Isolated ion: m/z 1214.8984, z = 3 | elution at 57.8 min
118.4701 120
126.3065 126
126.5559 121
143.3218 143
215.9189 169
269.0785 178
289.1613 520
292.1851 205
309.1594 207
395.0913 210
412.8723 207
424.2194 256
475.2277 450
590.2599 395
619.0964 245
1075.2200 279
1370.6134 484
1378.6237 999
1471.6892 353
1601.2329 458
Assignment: ASPSVSTAGQ[Deamidated]PNWNLDEQLKQNGGLAWSDDADGGR
Confidence: 0.20
Runners-up: ASPSVSTAGQPNWNLDEQLKQN[Deamidated]GGLAWSDDADGGR - 0.15; ASPSVSTAGQPNWN[Deamidated]LDEQLKQNGGLAWSDDADGGR - 0.05; ASPSVSTAGQPN[Deamidated]WNLDEQLKQNGGLAWSDDADGGR - 0.05
The fragments leave the site open.
Neutral mass: 3641.673 Da
Labelled peaks (first sequence):
| m/z | ion |
|---|---|
| 1378.6237 | y25²⁺ |
| 289.1613 | y3 |
| 1601.2329 | y30²⁺ |
| 475.2277 | y5 |
| 590.2599 | y6 |
| 1471.6892 | y27²⁺ |
| 424.2194 | b5-H2O |

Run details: The sample was taken from Homo sapiens. Proteolysis: trypsin. The fragmentation method was HCD.